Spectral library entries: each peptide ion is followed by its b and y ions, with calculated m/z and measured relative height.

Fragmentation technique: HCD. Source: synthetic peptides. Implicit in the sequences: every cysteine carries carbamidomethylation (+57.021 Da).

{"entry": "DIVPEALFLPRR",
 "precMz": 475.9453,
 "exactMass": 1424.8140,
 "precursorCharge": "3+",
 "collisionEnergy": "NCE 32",
 "mz_array": [175.119, 229.118, 328.187, 401.258, 428.273, 436.777, 501.298, 549.825, 599.359, 688.425, 801.509, 872.547, 1001.589],
 "intensity_array": [0.07, 0.26, 0.02, 0.01, 0.05, 0.16, 0.12, 1.00, 0.31, 0.05, 0.02, 0.03, 0.02],
 "assignment": ["y1", "b2", "b3", "y6^2", "y3", "y7^2", "y8^2", "y9^2", "y10^2", "y5", "y6", "y7", "y8"]}

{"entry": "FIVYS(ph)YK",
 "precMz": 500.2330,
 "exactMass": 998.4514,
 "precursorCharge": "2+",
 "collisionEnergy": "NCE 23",
 "mz_array": [147.113, 261.160, 310.176, 360.228, 370.157, 426.699, 477.174, 640.238, 739.306, 852.390],
 "intensity_array": [0.03, 0.49, 0.03, 0.06, 0.02, 0.01, 0.04, 0.13, 1.00, 0.09],
 "assignment": ["y1", "b2", "y2", "b3", "y5^2", "y6^2", "y3", "y4", "y5", "y6"]}

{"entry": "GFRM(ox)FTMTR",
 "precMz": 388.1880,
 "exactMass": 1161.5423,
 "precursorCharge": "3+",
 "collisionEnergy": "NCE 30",
 "mz_array": [175.119, 181.103, 205.097, 254.620, 276.167, 361.198, 378.679, 407.207, 479.733, 508.255, 655.323, 756.350],
 "intensity_array": [0.37, 0.04, 0.10, 0.04, 0.43, 0.31, 0.04, 1.00, 0.11, 0.50, 0.11, 0.02],
 "assignment": ["y1", "b3^2", "b2", "b4^2", "y2", "b3", "b6^2", "y3", "y7^2", "y4", "y5", "b6"]}

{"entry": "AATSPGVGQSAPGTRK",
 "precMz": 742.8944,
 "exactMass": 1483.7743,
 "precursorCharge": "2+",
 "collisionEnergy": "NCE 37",
 "mz_array": [143.081, 244.129, 303.214, 331.161, 404.262, 451.246, 461.283, 485.235, 500.780, 529.291, 558.336, 577.817, 584.304, 621.333, 629.373, 641.325, 671.857, 716.405, 844.464, 901.485, 1000.553, 1057.575, 1154.628, 1241.660, 1342.707],
 "intensity_array": [0.25, 0.15, 0.03, 0.03, 0.02, 0.03, 0.03, 0.01, 0.05, 0.04, 0.56, 0.74, 0.02, 0.11, 0.18, 0.02, 0.02, 0.37, 0.17, 0.87, 0.15, 0.29, 1.00, 0.12, 0.04],
 "assignment": ["b2", "b3", "y2", "b4", "y3", "y9^2", "y4", "b6", "y10^2", "y11^2", "y5", "y12^2", "b7", "y13^2", "y6", "b8", "y14^2", "y7", "y8", "y9", "y10", "y11", "y12", "y13", "y14"]}

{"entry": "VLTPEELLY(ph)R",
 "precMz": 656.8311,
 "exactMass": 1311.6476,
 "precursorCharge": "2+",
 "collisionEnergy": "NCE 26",
 "mz_array": [175.119, 213.160, 314.207, 418.149, 500.231, 531.233, 550.755, 607.297, 644.317, 773.359, 902.402, 999.455, 1100.502],
 "intensity_array": [0.03, 0.45, 0.28, 0.04, 1.00, 0.07, 0.78, 0.03, 0.08, 0.04, 0.03, 0.91, 0.30],
 "assignment": ["y1", "b2", "b3", "y2", "y7^2", "y3", "y8^2", "y9^2", "y4", "y5", "y6", "y7", "y8"]}